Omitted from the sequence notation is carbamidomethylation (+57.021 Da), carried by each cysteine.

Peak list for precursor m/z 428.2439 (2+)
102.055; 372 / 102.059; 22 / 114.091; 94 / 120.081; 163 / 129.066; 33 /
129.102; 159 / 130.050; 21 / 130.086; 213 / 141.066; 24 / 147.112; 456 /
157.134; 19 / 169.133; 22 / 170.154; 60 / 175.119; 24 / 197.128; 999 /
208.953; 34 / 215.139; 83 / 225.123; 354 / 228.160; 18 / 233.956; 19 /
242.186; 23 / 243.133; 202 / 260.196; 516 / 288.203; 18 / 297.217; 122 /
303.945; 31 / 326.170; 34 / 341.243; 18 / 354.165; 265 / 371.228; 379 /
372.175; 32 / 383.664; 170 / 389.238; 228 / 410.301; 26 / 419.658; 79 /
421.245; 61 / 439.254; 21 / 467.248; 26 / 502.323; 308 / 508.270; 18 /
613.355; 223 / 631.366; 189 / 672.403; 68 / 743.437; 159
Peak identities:
ion	m/z
y1 +K	147.112
y2 +I	260.196
y3 +E	389.238
y4 +L	502.323
y5 +E	631.366
b2 +[Gln->pyro-Glu]-QL	225.123
b3 +E	354.165
b4 +L	467.248
y1-H2O	129.102
y1-NH3	130.086
y2-H2O	242.186
y3-H2O	371.228
y5-H2O	613.355
a2	197.128
a3	326.170
a4	439.254
int. LE-CO	215.139
int. LE	243.133
int. ELE	372.175
E immonium	102.055
Shortlist:
1. [Gln->pyro-Glu]-QLELEIK 0.50
2. [Gln->pyro-Glu]-QLELELK 0.50
Mass alone cannot separate the I and L versions.

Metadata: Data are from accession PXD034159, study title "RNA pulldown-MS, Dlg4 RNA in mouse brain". The sample was taken from Mus musculus. Sample conditions: material: brain lysate; extract: RNA pulldown eluate (biotin elution). The digesting enzyme was trypsin. Instrument | Q Exactive HF.